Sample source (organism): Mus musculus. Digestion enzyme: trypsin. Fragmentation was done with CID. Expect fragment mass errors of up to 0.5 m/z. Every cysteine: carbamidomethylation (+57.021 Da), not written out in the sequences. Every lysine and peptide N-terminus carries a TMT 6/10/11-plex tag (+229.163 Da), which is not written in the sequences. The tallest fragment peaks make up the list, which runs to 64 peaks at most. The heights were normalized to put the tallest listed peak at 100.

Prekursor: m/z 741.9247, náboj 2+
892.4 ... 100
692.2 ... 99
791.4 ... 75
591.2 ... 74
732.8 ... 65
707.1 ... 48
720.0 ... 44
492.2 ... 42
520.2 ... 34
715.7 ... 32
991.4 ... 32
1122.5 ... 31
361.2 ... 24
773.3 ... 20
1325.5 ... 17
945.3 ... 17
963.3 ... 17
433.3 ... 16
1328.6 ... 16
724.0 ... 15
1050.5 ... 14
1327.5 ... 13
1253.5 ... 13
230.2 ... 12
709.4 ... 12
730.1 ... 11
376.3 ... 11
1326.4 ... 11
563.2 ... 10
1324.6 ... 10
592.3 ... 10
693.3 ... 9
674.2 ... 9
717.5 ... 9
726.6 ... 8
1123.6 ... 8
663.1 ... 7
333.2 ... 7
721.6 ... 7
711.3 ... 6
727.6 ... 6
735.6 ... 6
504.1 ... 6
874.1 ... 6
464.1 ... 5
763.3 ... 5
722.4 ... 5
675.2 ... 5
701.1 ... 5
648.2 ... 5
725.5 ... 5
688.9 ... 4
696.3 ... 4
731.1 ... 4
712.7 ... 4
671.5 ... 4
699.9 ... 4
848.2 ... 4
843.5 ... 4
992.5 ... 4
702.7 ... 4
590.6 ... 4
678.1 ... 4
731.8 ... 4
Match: MMVTVTASGK
Est. probability: 99%
Alternative assignments: none close
Formula: C58[13C]8H117N13[15N]2O18S2; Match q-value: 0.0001; Taxon: Mus musculus; Order taken from the database: V5-A7
Ion assignments:
| m/z | ion |
|---|---|
| 892.4 | y7+ |
| 692.2 | b4+ or y5+ |
| 791.4 | y6+ |
| 591.2 | y4+ or b3+ |
| 732.8 | p-H2O++ |
| 492.2 | b2+ |
| 520.2 | y3+ |
| 991.4 | y8+ |
| 1122.5 | y9+ |
| 361.2 | b1+ |
| 773.3 | b5-H2O+ or y6-H2O+ |
| 945.3 | b7-H2O+ |
| 963.3 | b7+ |
| 433.3 | y2+ |
| 1050.5 | b8+ |
| 376.3 | y1+ |
| 563.2 | a3+ |
| 674.2 | b4-H2O+ |
| 1123.6 | y9+ M+1 |
| 333.2 | a1+ |
| 464.1 | a2+ |
| 763.3 | a5+ |
| 992.5 | y8+ M+1 |